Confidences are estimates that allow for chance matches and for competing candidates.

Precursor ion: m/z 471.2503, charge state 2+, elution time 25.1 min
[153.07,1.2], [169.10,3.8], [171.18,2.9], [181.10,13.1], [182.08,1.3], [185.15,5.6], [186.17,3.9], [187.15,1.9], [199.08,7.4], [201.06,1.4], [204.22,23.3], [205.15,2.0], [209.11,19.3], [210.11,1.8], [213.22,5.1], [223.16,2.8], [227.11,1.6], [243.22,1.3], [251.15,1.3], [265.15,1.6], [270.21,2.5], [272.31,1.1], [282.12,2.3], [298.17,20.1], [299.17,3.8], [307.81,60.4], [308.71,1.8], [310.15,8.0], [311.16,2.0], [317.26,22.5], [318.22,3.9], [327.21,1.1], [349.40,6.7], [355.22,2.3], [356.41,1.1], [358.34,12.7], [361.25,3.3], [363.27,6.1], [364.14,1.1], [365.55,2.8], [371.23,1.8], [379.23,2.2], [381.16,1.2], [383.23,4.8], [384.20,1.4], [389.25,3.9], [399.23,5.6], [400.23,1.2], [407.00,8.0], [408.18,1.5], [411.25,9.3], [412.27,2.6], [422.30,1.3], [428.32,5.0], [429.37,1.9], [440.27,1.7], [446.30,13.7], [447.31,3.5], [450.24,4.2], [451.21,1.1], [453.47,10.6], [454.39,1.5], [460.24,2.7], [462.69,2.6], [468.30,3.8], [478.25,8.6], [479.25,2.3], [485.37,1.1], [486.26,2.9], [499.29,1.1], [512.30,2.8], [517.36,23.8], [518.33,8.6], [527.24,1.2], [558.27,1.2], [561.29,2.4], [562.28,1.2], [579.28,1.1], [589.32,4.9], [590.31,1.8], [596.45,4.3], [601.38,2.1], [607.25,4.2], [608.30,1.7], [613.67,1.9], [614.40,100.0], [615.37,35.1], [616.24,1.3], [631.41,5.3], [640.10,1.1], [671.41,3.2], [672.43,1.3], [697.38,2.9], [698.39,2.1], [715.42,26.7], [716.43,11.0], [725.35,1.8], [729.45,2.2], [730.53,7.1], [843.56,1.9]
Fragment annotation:
204.22 → y2 +GK
317.26 → y3 +I
446.30 → y4 +E
517.36 → y5 +A
614.40 → y6 +P
307.81 → y6²⁺
715.42 → y7 +T
358.34 → y7²⁺
407.00 → y8²⁺ +P
428.32 → y4-H2O
596.45 → y6-H2O
697.38 → y7-H2O
209.11 → b2-H2O
310.15 → b3-H2O
478.25 → b5-H2O
607.25 → b6-H2O
199.08 → a2
468.30 → a5
429.37 → y4-H2O isotope
447.31 → y4 isotope
479.25 → b5-H2O isotope
518.33 → y5 isotope
608.30 → b6-H2O isotope
615.37 → y6 isotope
716.43 → y7 isotope
Ranking:
1) EPTPAEIGK (0.99)
Modifications: none; Molecular formula: C41H68N10O15; Calculated monoisotopic mass: 940.4866 Da; Intensity explained: 65%; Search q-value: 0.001; Neutral mass: 940.486 Da; Order not fixed by the main ion series: G8-K9

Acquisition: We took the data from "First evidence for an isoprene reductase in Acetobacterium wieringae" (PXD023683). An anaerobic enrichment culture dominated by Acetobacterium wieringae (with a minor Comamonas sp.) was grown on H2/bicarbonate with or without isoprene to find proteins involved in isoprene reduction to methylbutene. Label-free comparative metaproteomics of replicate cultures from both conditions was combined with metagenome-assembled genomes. Sample details: organism: enrichment culture (Acetobacterium wieringae and Comamonas sp.); material: cells; medium: H2/bicarbonate minimal medium; treatment: no isoprene; time: 10 days. The enzyme used for digestion was trypsin. The mass spectrometer used was Orbitrap Fusion Lumos, with HCD as the fragmentation method. Fragment masses are of low resolution, good to about 0.5 m/z.